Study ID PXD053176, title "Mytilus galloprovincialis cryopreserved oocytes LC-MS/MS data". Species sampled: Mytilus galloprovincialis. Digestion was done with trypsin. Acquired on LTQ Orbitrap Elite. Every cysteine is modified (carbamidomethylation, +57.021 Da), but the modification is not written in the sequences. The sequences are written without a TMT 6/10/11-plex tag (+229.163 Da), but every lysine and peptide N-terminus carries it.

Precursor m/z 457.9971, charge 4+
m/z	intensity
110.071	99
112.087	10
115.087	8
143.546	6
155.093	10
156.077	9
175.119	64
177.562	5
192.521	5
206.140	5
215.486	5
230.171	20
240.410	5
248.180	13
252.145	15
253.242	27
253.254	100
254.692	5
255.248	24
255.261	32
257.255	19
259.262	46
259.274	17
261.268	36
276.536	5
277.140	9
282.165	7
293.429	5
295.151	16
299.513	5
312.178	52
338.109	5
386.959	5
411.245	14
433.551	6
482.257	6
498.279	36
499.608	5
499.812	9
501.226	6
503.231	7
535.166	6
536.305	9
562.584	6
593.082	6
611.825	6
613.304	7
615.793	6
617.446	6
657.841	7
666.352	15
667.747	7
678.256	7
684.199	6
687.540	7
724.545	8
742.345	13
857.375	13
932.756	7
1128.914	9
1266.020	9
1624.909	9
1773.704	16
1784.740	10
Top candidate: KRNDDEDSVHR
Est. probability: 99%
Calculated mass: 1827.9593 Da
Precursor error: -0.0 ppm
Matched intensity: 37%
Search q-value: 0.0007
Neutral mass: 1827.959 Da
Identified fragments:
110.071 immonium H
175.119 y1
312.178 y2
498.279 y4
230.171 intact tag
295.151 y2-NH3
666.352 b7++
411.245 y3
742.345 y6
857.375 y7
112.087 immonium R-NH3
613.304 y5
657.841 b7-NH3++